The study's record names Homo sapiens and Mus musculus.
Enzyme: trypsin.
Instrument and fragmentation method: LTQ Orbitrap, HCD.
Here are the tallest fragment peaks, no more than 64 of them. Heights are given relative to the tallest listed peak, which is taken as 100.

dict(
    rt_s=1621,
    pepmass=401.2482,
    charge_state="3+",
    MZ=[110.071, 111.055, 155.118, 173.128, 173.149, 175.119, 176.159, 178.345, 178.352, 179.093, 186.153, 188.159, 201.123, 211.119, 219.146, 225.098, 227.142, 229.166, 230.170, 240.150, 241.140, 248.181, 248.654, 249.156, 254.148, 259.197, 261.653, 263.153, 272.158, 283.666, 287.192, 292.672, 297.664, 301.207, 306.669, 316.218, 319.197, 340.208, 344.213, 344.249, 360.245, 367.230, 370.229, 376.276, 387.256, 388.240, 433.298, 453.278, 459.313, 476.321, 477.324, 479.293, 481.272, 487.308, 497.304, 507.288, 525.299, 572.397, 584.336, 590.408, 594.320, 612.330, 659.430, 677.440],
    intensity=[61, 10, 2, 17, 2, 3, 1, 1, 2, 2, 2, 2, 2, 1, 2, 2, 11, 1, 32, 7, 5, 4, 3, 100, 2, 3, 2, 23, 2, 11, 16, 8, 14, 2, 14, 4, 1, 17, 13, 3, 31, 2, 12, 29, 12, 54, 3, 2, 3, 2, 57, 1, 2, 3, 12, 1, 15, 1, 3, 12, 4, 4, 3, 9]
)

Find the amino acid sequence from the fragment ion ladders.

Charge 3+ and m/z 401.2482 put the neutral mass of the precursor at 1200.723 Da.

From the C-terminus, the y series, with water plus one proton (19.018) as its origin:
y1 376.276: +357.258 = K(+229.16)
y2 477.324: +101.048 = T
y3 590.408: +113.084 = L/I
y4 677.440: +87.032 = S
From the final y ion to the full peptide (MH+): 524.29 = a stretch that the mass alone does not identify

b series, N-terminal residue first, counted from a proton (1.007):
b1 287.192: +286.185 = G with the terminal +229.16
b2 388.240: +101.048 = T
b3 525.299: +137.059 = H
b4 612.330: +87.031 = S
Remainder from the last b ion to MH+ minus water: 571.39 = a stretch that the mass alone does not identify

Peptide match [TMT6plex]-GTHSLTK[TMT6plex]; calc. mass 1200.723 Da. These steps cannot tell L from I.

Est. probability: 99%
Marked peaks: 376.28: y1; 477.32: y2; 590.41: y3; 677.44: y4; 287.19: b1; 388.24: b2; 525.30: b3; 263.15: b3++; 612.33: b4; 306.67: b4++; 459.31: y2-H2O; 572.40: y3-H2O; 659.43: y4-H2O; 370.23: b2-H2O; 507.29: b3-H2O; 254.15: b3-H2O++; 594.32: b4-H2O; 297.66: b4-H2O++; 259.20: a1; 360.25: a2; 497.30: a3; 584.34: a4; 173.13: int SL-CO; 201.12: int SL; 225.10: int HS; 110.07: imm. H; 230.17: tag ion